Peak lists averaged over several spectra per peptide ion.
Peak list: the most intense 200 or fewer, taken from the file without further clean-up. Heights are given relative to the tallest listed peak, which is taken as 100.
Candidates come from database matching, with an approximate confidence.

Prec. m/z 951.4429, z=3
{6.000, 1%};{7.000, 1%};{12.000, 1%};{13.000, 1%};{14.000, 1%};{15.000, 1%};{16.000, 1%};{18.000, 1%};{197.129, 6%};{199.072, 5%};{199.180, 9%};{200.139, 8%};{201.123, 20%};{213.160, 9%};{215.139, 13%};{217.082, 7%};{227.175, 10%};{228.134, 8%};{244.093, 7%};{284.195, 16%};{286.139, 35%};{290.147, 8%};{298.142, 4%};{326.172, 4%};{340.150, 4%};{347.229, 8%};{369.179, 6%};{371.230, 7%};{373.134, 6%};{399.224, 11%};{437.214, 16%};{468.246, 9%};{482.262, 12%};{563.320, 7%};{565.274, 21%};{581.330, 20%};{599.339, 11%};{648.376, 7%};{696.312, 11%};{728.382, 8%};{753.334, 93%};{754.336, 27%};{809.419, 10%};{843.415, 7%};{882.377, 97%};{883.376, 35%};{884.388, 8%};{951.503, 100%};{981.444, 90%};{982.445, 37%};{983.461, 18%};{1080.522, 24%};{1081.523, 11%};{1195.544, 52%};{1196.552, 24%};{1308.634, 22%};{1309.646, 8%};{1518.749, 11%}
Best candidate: EGVITVEDGTGLQ(+0.98)DELDVVEGMQFDR
ID confidence: 0.99
Runners-up: -
Modifications: deamidation on Q13
Calculated mass: 2851.3069 Da
Cleavages seen: 15 of 25
Order taken from the database: E1-V3, T5-V6, G9-E15, D25-R26
Peak labels: y2 = 290.147 | y3 = 437.214 | y4 = 565.274 | y5 = 696.312 | y6 = 753.334 | y7 = 882.377 | y8 = 981.444 | y9 = 1080.522 | y10 = 1195.544 | y11 = 1308.634 | b3 = 286.139 | b4 = 399.224 | b6 = 599.339 | b7 = 728.382 | b8 = 843.415 | y5-NH3^2+ = 340.150 | b5-H2O = 482.262 | b6-H2O = 581.330 | b10-H2O = 983.461 | a4 = 371.230 | internal-IT-H2O = 197.129 | internal-TV = 201.123 | internal-VI = 213.160 | internal-IT = 215.139 | y6 isotope = 754.336 | y7 isotope = 883.376 | y7 2nd isotope = 884.388 | y8 isotope = 982.445 | y9 isotope = 1081.523 | y10 isotope = 1196.552 | y11 isotope = 1309.646

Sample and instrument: Origin (species): Escherichia coli. Dissociation method: HCD.